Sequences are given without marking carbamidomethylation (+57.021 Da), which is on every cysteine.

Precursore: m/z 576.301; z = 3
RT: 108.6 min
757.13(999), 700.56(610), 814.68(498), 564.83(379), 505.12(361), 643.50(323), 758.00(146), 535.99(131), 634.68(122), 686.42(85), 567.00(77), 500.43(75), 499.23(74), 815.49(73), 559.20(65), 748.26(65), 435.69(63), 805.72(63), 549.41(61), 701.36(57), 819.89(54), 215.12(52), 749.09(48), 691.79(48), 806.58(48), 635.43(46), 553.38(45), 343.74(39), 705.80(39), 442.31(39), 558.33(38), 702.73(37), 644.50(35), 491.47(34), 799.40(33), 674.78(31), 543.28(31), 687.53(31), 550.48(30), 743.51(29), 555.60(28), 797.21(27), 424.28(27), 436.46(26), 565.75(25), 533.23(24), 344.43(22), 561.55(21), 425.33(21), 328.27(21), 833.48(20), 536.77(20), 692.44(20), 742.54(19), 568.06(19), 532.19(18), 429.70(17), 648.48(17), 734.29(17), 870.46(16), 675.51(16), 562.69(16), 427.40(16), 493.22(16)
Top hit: VDLNQSAEAIHNFIR, 0.99
Modified residues: none | Molecular formula: C75H119N23O24 | Calculated monoisotopic mass: 1725.8798 Da | Bonds covered: 9 of 14 | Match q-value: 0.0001 | Precursor neutral mass: 1725.881 Da | Order not fixed by the main ion series: Q5-S6, E8-A9, N12-R15
Explained peaks:
- 215.12: b2
- 328.27: b3
- 424.28: b4-H2O
- 442.31: b4
- 500.43: y8++
- 505.12: y13+++
- 535.99: y9++
- 549.41: y4
- 550.48: y4 M+1
- 634.68: y11-H2O++
- 643.50: y11++
- 686.42: y5
- 687.53: y5 M+1
- 700.56: y12++
- 757.13: y13++
- 799.40: y6
- 814.68: y14++

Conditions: Source organism: Magallana gigas. Sample details: material: gill mitochondria; extract: phosphoprotein-enriched mitochondrial proteins. Digestion enzyme: trypsin. Fragmentation technique: CID. Fragment masses are of low resolution, good to about 0.5 m/z.